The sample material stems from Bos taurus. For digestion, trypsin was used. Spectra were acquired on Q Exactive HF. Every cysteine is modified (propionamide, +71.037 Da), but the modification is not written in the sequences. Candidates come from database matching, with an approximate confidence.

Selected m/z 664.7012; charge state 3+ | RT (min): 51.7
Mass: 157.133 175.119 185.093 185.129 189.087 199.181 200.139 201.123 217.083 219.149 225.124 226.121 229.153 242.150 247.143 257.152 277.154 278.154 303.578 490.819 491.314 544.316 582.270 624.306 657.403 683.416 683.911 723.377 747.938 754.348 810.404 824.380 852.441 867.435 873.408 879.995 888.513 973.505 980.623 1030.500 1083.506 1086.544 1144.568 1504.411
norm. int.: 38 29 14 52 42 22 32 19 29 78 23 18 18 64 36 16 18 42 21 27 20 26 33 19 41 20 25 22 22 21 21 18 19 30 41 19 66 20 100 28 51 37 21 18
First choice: SEGPQQGEAKPLLLQLQR
Estimated probability: 0.90
Formula: C86H146N26O28
Monoisotopic mass: 1991.0800 Da
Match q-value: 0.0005
Species: Bos taurus
Residues the ladder does not order: S1-E2, G3-Q6, G7-K10, P11-L13, Q15-Q17
Annotated peaks:
175.119 → y1+
544.316 → y4+
657.403 → y5+
980.623 → y8+
490.819 → y8++
683.416 → y12++
888.513 → y16++
217.083 → b2+
879.995 → y16-NH3++
189.087 → a2+
683.911 → y12++ M+1